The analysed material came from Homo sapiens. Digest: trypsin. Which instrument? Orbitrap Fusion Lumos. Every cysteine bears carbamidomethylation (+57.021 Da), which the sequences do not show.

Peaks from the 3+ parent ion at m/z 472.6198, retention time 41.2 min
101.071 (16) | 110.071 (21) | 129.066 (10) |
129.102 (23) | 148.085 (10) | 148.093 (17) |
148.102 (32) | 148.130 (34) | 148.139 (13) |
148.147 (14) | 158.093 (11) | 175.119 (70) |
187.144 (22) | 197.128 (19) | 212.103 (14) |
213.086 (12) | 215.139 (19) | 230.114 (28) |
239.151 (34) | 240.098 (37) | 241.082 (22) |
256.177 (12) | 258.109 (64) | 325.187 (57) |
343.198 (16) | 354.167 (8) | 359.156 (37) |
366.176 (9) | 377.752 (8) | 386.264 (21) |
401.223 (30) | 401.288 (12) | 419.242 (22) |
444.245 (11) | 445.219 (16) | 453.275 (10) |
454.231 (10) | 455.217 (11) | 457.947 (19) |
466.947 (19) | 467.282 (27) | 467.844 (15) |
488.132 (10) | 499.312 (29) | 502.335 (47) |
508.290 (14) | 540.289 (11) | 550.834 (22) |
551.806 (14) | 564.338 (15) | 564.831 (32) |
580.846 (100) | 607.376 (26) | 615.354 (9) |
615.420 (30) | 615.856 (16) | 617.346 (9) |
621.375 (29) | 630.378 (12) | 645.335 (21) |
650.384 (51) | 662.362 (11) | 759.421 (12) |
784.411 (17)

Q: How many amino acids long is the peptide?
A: Residues: 11.

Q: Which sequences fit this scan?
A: VRYPERITILR, probability 0.99

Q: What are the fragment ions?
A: 175.119 (y1); 401.288 (y3); 502.335 (y4); 615.420 (y5); 386.264 (y6^2); 499.312 (y8^2); 580.846 (y9^2); 256.177 (b2); 419.242 (b3); 645.335 (b5); 401.223 (b6^2); 508.290 (b8^2); 564.831 (b9^2); 621.375 (b10^2); 158.093 (y1-17); 377.752 (y6-17^2); 650.384 (y10-17^2); 239.151 (b2-17); 784.411 (b6-17); 617.346 (a5); 466.947 (precursor-17^3); 187.144 (int. IT-28); 197.128 (int. IT-18); 215.139 (int. IT); 467.282 (precursor-17^3+i)

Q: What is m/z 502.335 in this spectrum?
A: That's y4 at m/z 502.335, in other words the last 4 residues (TILR), charge 1+.

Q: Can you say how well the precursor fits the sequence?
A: Calculated m/z: 472.6209; error: -2.3 ppm.

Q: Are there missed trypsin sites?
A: After R2 and R6; 2 in total.